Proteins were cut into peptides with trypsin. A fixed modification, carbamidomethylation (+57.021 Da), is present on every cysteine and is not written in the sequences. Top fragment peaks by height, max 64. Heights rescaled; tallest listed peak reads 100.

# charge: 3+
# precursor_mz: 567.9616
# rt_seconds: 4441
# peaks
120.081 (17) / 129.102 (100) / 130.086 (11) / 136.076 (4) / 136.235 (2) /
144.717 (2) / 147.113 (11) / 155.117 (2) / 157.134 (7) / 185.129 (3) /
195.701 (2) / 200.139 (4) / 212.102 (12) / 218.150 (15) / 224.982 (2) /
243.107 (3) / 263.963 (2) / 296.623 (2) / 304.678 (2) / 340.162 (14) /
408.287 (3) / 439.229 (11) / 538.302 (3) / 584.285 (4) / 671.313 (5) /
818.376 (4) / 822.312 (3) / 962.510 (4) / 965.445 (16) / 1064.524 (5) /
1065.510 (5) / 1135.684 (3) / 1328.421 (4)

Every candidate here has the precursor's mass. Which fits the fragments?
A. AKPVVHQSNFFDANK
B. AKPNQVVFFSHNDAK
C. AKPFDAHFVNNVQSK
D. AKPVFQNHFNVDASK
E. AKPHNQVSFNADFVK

B - AKPNQVVFFSHNDAK.

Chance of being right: 0.99
Peak identities: 120.08 (immonium F); 129.10 (y1-H2O); 130.09 (y1-NH3); 147.11 (y1); 200.14 (b2); 218.15 (y2); 340.16 (int PNQ); 439.23 (int PNQV); 538.30 (int PNQVV); 584.29 (y5); 671.31 (y6); 818.38 (y7); 965.45 (y8); 1064.52 (y9)